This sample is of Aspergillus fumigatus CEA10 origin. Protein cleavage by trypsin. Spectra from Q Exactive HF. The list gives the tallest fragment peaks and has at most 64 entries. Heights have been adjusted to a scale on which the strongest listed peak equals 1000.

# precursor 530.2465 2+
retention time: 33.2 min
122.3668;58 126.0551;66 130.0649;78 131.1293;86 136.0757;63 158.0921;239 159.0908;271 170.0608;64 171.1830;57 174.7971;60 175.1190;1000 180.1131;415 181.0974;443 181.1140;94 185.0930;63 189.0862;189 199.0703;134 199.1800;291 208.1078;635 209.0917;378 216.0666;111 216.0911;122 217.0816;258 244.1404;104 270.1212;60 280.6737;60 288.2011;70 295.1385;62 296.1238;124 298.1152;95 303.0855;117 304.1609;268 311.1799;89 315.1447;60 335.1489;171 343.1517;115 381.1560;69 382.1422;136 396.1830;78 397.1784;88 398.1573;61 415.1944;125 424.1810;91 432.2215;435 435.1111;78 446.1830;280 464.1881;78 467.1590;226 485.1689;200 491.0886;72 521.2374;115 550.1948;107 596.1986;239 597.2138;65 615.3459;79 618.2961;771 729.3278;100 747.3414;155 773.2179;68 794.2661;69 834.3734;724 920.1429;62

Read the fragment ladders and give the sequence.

Since the precursor at m/z 530.2465 has charge 2+, its neutral mass is 1058.478 Da.

y-ion ladder, read starting at the C-terminus, from H2O plus a proton (19.018):
y1 175.1190: +156.1012 = R
y2 304.1609: +129.0419 = E
y3 432.2215: +128.0606 = Q
y4 618.2961: +186.0746 = W
y5 747.3414: +129.0453 = E
y6 834.3734: +87.0320 = S
Interval from the last y ion to the full peptide (MH+): 225.11 = a mass that would fit P + Q

Reading, N- to C-terminus: (225.11 Da)SEWQER (unresolved stretches are given as masses).

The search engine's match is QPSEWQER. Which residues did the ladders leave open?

The gap of 225.11 is QP, calculated 225.111.
The whole peptide comes to 1058.478 Da, against 1058.478 measured.

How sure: high
Fragment ions: 175.1190: y1+ | 304.1609: y2+ | 432.2215: y3+ | 618.2961: y4+ | 747.3414: y5+ | 834.3734: y6+ | 158.0921: y1-NH3+ | 415.1944: y3-NH3+ | 729.3278: y5-H2O+ | 208.1078: b2-H2O+ | 209.0917: b2-NH3+ | 295.1385: b3-H2O+ | 296.1238: b3-NH3+ | 424.1810: b4-H2O+ | 521.2374: precursor-H2O++ | 185.0930: int. PS | 189.0862: int. SE-CO | 199.0703: int. SE-H2O | 217.0816: int. SE | 315.1447: int. WQ | 159.0908: imm(W)